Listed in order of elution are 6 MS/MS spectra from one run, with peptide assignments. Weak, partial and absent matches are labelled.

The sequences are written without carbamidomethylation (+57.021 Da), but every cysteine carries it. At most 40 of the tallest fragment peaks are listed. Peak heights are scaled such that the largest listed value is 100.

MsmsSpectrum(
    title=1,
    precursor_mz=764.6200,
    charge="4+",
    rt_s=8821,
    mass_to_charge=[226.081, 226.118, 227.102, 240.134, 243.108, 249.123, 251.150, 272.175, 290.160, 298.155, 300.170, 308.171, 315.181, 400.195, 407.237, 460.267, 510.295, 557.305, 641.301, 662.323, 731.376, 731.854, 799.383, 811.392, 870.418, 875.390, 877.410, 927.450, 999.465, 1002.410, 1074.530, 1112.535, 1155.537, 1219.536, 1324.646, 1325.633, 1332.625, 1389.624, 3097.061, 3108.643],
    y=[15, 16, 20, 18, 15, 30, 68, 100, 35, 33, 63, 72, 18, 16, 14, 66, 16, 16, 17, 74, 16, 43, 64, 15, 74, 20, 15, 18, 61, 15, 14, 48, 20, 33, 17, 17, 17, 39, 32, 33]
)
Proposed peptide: LWKEEEDGQWKEEQKLEAHSDWVR
Posterior probability: 0.90
Modified residues: none; Monoisotopic mass: 3054.4472 Da; Taxon: Homo sapiens
Peak labels: 272.175 a2, 300.170 b2, 315.181 internal WK, 400.195 y6^2, 460.267 y3, 557.305 b4, 662.323 y5, 799.383 y6, 870.418 y7, 999.465 y8, 1112.535 y9

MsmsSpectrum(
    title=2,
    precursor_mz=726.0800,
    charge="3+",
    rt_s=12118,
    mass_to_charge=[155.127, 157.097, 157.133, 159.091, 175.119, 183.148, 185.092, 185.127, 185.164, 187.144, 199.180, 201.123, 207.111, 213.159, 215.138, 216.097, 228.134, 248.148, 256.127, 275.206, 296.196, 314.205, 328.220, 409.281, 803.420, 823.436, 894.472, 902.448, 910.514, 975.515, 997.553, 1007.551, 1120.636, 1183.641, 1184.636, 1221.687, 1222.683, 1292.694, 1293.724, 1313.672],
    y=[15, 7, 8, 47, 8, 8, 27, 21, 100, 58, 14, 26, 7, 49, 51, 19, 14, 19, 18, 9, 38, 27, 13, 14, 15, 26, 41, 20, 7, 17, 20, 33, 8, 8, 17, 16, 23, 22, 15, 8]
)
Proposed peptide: LVTLISQ(deam)QATLLASNEAFKK
Posterior probability: 0.40
Could also be: LVTLISQQ(deam)ATLLASNEAFKK (prob. 0.35); LVTLISQQATLLASNEAFKK selected as M+1 (prob. 0.15)
Taxon: Homo sapiens
Peak labels for the leading candidate: 185.164 a2, 213.159 b2, 275.206 y2, 296.196 b3-H2O, 314.205 b3, 328.220 internal TLI, 409.281 b4-H2O, 823.436 y7, 894.472 y8, 1007.551 y9, 1120.636 y10, 1221.687 y11, 1222.683 y11 M+1

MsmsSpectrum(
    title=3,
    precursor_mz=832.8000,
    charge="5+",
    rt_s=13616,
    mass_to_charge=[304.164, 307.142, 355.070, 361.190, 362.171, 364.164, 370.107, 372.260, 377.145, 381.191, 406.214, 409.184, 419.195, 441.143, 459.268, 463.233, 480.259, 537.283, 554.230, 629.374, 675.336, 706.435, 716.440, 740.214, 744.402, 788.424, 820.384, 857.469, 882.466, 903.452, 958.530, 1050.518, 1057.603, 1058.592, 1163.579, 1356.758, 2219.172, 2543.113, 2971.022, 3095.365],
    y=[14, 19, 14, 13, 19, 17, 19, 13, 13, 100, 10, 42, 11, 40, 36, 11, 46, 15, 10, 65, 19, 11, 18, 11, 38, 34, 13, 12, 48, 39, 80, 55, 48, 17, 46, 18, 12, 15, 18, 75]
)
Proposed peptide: GFGFVDFNSEEDAKAAKEAMEDGEIDGNKVTLDWAKPK selected as M+1
Posterior probability: 0.60
Peak labels: 304.164 internal GFV, 362.171 internal FVD, 372.260 y3, 377.145 internal DFN, 381.191 a4, 409.184 b4, 419.195 internal GFVD, 629.374 y5, 744.402 y6, 958.530 y8, 1057.603 y9, 1356.758 y12

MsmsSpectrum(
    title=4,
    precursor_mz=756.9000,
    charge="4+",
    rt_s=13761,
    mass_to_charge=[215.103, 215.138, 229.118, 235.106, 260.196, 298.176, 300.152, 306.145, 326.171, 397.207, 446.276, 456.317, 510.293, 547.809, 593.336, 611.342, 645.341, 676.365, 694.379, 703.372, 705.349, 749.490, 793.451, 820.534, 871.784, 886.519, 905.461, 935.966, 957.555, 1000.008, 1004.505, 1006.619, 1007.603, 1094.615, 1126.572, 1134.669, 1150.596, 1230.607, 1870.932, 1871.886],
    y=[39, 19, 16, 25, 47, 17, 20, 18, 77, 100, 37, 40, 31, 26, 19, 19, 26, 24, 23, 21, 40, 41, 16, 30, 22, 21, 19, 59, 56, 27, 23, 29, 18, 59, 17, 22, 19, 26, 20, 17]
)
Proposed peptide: DVPVEALTTVKPYCNEIHAQAQLWLK selected as M+1
Posterior probability: 0.90
Modified residues: only the fixed ones; Monoisotopic mass: 3022.5586 Da; Taxon: Homo sapiens
Peak labels: 215.103 b2, 260.196 y2, 326.171 internal PVE, 397.207 internal PVEA, 446.276 y3, 510.293 internal PVEAL, 547.809 y9^2, 611.342 internal PVEALT, 871.784 y22^3, 886.519 y7, 935.966 y15^2, 957.555 y8, 1000.008 y16^2, 1094.615 y9, 1150.596 y19^2, 1870.932 y15

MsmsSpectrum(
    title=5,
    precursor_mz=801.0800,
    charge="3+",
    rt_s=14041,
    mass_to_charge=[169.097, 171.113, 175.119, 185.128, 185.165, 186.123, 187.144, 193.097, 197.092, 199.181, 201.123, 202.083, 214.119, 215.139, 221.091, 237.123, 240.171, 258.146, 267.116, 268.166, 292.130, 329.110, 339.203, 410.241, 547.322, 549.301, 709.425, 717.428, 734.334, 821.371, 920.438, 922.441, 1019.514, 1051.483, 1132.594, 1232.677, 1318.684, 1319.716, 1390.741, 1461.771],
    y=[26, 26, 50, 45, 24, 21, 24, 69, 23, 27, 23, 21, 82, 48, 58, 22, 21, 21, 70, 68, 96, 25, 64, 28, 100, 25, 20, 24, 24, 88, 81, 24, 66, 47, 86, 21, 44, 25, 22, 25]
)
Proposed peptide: VNSDSGIPGLAASVLVVSHGAYMR selected as M+1
Posterior probability: 0.90
Modified residues: none; Monoisotopic mass: 2399.2267 Da; Taxon: Homo sapiens
Peak labels: 175.119 y1, 186.123 a2, 197.092 b2-NH3, 214.119 b2, 258.146 internal SGI, 268.166 internal GIP, 292.130 internal GAY, 339.203 internal PGLA, 410.241 internal PGLAA, 734.334 y6, 821.371 y7, 920.438 y8, 1019.514 y9, 1132.594 y10, 1318.684 y12

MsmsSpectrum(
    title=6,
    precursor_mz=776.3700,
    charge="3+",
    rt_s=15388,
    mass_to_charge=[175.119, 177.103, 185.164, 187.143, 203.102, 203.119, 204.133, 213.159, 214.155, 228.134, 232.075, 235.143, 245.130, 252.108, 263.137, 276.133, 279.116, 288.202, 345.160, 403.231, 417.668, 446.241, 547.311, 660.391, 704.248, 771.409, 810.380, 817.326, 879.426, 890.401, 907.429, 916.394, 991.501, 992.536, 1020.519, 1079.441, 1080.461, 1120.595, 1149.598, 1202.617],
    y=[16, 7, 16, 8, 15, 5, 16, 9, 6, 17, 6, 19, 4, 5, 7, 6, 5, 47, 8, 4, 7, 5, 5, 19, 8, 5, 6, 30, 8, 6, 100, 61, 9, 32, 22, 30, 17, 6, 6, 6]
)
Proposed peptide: HNYECLVYVQLPFMEDLR selected as M+1
Posterior probability: 0.85
Modified residues: only the fixed ones; Monoisotopic mass: 2325.0922 Da; Taxon: Homo sapiens
Peak labels: 175.119 y1, 185.164 internal LV-CO, 213.159 internal LV, 228.134 internal VQ, 235.143 internal VY-CO, 245.130 internal PF, 252.108 b2, 263.137 internal VY, 279.116 internal FM, 288.202 y2, 403.231 y3, 704.248 b5, 810.380 y6, 817.326 b6, 890.401 y7-NH3, 907.429 y7, 916.394 b7, 1020.519 y8

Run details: The biological material was derived from Homo sapiens. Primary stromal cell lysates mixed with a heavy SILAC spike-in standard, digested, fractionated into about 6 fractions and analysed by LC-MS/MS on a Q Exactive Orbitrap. Experimental condition: method: SILAC spike-in standard, Q Exactive LC-MS/MS. Digestion was done with trypsin. The spectra were recorded with HCD fragmentation.